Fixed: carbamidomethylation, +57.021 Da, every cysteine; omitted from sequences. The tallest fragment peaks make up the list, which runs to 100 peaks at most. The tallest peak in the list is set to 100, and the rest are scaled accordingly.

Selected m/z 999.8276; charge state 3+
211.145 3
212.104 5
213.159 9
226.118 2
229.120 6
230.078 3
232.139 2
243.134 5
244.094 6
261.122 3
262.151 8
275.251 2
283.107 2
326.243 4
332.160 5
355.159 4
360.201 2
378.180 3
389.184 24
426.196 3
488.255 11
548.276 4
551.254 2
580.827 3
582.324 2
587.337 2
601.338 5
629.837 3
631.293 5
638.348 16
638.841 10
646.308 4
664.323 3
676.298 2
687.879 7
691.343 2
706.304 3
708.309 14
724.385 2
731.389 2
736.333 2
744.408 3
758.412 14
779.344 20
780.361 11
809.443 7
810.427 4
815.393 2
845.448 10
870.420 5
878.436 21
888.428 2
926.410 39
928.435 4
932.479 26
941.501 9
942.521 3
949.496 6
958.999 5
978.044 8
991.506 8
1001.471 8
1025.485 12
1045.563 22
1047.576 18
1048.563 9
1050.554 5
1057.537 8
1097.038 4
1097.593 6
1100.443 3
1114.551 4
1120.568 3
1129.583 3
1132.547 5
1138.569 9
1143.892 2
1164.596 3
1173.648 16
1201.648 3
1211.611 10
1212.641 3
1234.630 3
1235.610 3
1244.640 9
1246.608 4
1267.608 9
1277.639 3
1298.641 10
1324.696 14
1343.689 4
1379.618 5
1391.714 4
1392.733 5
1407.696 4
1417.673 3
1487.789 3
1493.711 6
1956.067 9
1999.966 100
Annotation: 213.159 [b2] | 232.139 [y2] | 326.243 [b3] | 360.201 [y4] | 548.276 [y6] | 708.309 [y7] | 779.344 [y8] | 809.443 [b8] | 926.410 [y9] | 1025.485 [y10] | 1048.563 [b11] | 1120.568 [y11-H2O] | 1138.569 [y11] | 1211.611 [b12] | 1267.608 [y12] | 1324.696 [b13] | 1379.618 [y13-NH3] | 1487.789 [b14]
Assignment: LVLPDPSSPAAYLYNEELVFACSTGAGR
ID confidence: secure
Mods: only the fixed ones | Precursor error: +0.7 ppm | Intensity explained: 23% | Cleavages seen: 16 of 27 | Protein's organism: Danio rerio | Precursor neutral mass: 2996.461 Da

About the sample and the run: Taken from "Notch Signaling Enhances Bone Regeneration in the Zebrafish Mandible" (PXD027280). Sampled organism(s): Danio rerio. Sample conditions: material: regenerating mandible tissue. The proteins underwent trypsin digestion. The measurements were made on Q Exactive HF. Processing: isotope clusters collapsed and converted to charge 1; other peaks left as measured.